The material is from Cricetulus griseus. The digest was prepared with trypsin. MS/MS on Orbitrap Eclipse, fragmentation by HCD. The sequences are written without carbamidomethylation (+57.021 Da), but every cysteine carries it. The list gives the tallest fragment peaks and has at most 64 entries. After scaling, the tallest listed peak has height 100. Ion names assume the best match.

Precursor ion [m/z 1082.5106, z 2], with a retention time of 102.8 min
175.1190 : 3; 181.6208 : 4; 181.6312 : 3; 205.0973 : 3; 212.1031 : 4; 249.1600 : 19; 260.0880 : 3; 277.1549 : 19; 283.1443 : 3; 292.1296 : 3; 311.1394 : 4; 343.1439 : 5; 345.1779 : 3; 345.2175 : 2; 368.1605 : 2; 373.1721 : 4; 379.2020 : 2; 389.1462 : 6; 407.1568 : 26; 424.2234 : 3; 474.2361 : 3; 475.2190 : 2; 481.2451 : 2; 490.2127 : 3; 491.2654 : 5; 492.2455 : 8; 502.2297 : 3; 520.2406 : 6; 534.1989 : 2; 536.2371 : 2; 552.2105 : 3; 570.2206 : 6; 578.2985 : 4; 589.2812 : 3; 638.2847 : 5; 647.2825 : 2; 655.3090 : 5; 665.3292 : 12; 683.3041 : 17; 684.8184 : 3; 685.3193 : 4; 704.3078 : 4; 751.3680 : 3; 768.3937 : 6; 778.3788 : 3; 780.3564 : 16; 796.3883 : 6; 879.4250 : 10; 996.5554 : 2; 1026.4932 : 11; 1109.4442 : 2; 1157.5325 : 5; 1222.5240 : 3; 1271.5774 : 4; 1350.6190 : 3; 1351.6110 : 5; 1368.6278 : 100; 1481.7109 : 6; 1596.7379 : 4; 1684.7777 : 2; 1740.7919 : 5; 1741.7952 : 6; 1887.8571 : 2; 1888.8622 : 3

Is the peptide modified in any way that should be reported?
Nope.

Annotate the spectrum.
int(FG) 205.0973, int(PN) 212.1031, a2 249.1600, int(GSD) 260.0880, b2 277.1549, int(YF-CO) 283.1443, int(FGS) 292.1296, int(YF) 311.1394, int(PNM) 343.1439, int(YFG) 368.1605, int(GSDI) 373.1721, int(FGSD) 407.1568, b3 424.2234, y4-NH3 474.2361, b4 481.2451, int(PNMF) 490.2127, y4 491.2654, y5 578.2985, int(PNMFV) 589.2812, a6 655.3090, y6 665.3292, b6 683.3041, y12++ 684.8184, y12++ iso1 685.3193, int(PNMFVD) 704.3078, a7 768.3937, b7-H2O 778.3788, y7 780.3564, b7 796.3883, y8 879.4250, y9 1026.4932, y10 1157.5325, y11 1271.5774, y12-H2O 1350.6190, y12-NH3 1351.6110, y12 1368.6278, y13 1481.7109, y14 1596.7379, y16 1740.7919, y16 iso1 1741.7952, y17 1887.8571, y17 iso1 1888.8622

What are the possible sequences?
IYFGSDIPNMFVDSSCALK
How sure: firm, 99%

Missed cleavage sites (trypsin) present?
There are none.

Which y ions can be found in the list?
y4, y5, y6, y7, y8, y9, y10, y11, y12, y13, y14, y16 and y17.

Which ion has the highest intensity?
Peak m/z 1368.6278 -> y12: the last 12 residues (PNMFVDSSCALK), charge 1+.